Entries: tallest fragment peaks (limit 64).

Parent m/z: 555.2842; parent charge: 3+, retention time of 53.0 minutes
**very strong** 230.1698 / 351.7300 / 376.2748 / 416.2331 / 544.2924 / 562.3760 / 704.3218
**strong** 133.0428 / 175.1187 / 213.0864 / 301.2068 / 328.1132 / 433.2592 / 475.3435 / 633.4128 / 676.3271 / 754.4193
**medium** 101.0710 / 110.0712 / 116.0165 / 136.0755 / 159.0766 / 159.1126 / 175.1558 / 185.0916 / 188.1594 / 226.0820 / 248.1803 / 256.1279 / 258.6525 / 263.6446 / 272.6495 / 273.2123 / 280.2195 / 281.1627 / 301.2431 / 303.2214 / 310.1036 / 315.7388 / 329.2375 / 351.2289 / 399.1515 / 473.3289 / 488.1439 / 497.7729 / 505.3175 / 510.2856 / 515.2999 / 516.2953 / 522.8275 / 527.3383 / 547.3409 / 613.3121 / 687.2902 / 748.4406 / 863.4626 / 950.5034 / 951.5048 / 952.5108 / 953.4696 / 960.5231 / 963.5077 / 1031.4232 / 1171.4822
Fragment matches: [(376.2748, "y1"), (475.3435, "y2"), (562.3760, "y3"), (633.4128, "y4"), (748.4406, "y5"), (863.4626, "y6"), (960.5231, "y7"), (301.2068, "b1"), (416.2331, "b2"), (544.2924, "b3"), (704.3218, "b4"), (1031.4232, "b7"), (687.2902, "b4-17"), (1171.4822, "b9-18"), (273.2123, "a1"), (516.2953, "a3"), (676.3271, "a4"), (159.0766, "internal-AS"), (185.0916, "internal-PD-28"), (213.0864, "internal-PD"), (328.1132, "internal-PDD"), (399.1515, "internal-PDDA"), (488.1439, "internal-C(+57.02)PDD"), (101.0710, "Imm-Q"), (133.0428, "Imm-C(cam)"), (230.1698, "cleaved tag")]
Candidate sequences:
1) (+229.16)-ADQC(+57.02)PDDASVK(+229.16) (99%)
Modifications: a TMT 6/10/11-plex tag on the N-terminus, carbamidomethylation on C4 and a TMT 6/10/11-plex tag on K11
Monoisotopic mass: 1662.8289 Da
Precursor mass error: +1.1 ppm
Bonds covered: 10 of 10
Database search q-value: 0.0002
Neutral mass: 1662.831 Da
Peptide ends: one end was not made by the enzyme

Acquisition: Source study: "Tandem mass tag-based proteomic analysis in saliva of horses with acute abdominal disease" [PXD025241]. This sample is of Equus caballus origin. Experimental condition: material: saliva; mixed conditions: acute abdominal disease and healthy horses with pooled internal standard. Proteins were cut into peptides with trypsin. Mass spectrometer: Q Exactive Plus.